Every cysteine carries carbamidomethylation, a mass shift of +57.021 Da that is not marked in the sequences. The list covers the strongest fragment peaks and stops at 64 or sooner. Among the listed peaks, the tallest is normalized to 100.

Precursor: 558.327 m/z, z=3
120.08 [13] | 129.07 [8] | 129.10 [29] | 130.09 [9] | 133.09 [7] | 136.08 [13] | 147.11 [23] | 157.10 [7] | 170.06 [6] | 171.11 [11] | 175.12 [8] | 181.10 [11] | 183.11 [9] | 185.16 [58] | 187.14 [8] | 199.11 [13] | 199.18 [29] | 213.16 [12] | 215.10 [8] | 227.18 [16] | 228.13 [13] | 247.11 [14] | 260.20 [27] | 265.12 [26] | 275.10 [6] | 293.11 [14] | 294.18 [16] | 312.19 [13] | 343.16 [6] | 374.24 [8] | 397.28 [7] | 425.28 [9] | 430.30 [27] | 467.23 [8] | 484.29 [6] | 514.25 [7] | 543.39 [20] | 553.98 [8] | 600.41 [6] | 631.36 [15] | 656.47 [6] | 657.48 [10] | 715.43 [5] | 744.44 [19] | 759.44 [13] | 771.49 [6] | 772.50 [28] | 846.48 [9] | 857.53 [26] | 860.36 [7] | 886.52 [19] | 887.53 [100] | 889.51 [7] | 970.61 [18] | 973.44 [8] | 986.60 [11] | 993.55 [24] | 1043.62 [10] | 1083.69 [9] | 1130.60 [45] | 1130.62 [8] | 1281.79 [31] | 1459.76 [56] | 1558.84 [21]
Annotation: 120.08 -> Imm-F; 129.10 -> y1-H2O; 130.09 -> y1-NH3; 136.08 -> Imm-Y; 147.11 -> y1; 260.20 -> y2; 265.12 -> a2; 275.10 -> b2-H2O; 293.11 -> b2; 294.18 -> internal-PTI-H2O; 312.19 -> internal-PTI; 425.28 -> internal-PTII; 484.29 -> y4; 631.36 -> y5; 744.44 -> y6; 857.53 -> y7; 970.61 -> y8; 1083.69 -> y9; 1281.79 -> y11
Ranked matches:
* EYVPTIILIFHSIK 99%
Modified residues: none
Elemental formula: C82H129N17O20
Monoisotopic mass: 1671.9600 Da
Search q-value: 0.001
Precursor neutral mass: 1671.959 Da

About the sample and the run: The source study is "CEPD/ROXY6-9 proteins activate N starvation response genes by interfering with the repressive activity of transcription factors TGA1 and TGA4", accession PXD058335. The sample is from Arabidopsis thaliana. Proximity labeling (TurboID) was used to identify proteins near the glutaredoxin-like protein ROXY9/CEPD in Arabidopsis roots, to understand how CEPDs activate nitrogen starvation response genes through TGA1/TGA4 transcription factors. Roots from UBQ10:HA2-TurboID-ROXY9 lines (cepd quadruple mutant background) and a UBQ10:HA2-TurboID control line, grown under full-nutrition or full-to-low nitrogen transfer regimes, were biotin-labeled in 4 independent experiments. Sample details: strain: Col-0; material: root; treatment: biotin 150 µM, 1 h; extract: streptavidin pull-down of biotinylated proteins. Digestion: trypsin. Instrument for these spectra: Q Exactive HF. Charge deconvolution was applied to those fragments whose charge was readable.